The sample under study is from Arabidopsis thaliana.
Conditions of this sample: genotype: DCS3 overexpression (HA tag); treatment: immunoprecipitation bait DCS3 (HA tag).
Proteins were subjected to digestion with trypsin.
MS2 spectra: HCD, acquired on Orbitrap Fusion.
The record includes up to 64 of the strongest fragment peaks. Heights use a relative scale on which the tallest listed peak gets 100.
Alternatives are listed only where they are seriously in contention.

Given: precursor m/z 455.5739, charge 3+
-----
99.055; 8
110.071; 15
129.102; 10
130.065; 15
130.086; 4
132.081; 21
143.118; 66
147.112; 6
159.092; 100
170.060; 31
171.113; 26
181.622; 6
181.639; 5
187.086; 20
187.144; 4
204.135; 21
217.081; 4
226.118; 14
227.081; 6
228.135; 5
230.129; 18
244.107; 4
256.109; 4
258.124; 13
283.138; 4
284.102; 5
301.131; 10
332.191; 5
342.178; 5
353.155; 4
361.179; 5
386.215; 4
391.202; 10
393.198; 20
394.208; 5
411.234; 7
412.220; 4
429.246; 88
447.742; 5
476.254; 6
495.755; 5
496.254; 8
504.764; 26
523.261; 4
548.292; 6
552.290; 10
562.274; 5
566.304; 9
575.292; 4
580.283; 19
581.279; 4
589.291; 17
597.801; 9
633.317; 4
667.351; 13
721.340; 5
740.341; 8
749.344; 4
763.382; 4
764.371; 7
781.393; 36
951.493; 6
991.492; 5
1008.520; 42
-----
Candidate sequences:
#1 VAWGGINTHPQGK 99%
PTMs: none
Molecular formula: C61H93N19O17
Precursor neutral mass: 1363.700 Da
Residues the ladder does not order: none
Ions assigned:
m/z 110.071: immonium H
m/z 129.102: y1-H2O
m/z 130.086: y1-NH3
m/z 143.118: a2
m/z 147.112: y1
m/z 159.092: immonium W
m/z 171.113: b2
m/z 204.135: y2
m/z 226.118: PQ internal
m/z 228.135: IN internal
m/z 230.129: AW-CO internal
m/z 244.107: WG internal
m/z 258.124: AW internal
m/z 283.138: PQG internal
m/z 301.131: WGG internal
m/z 332.191: y3
m/z 342.178: GGIN internal
m/z 353.155: NTH internal
m/z 391.202: y7++
m/z 411.234: y4-H2O
m/z 412.220: y4-NH3
m/z 429.246: y4
m/z 447.742: y8++
m/z 476.254: y9++
m/z 495.755: y10-H2O++
m/z 496.254: y10-NH3++
m/z 504.764: y10++
m/z 566.304: y5
m/z 589.291: y11-NH3++
m/z 597.801: y11++
m/z 633.317: y12++
m/z 667.351: y6
m/z 763.382: y7-H2O
m/z 764.371: y7-NH3
m/z 781.393: y7
m/z 951.493: y9
m/z 991.492: y10-NH3
m/z 1008.520: y10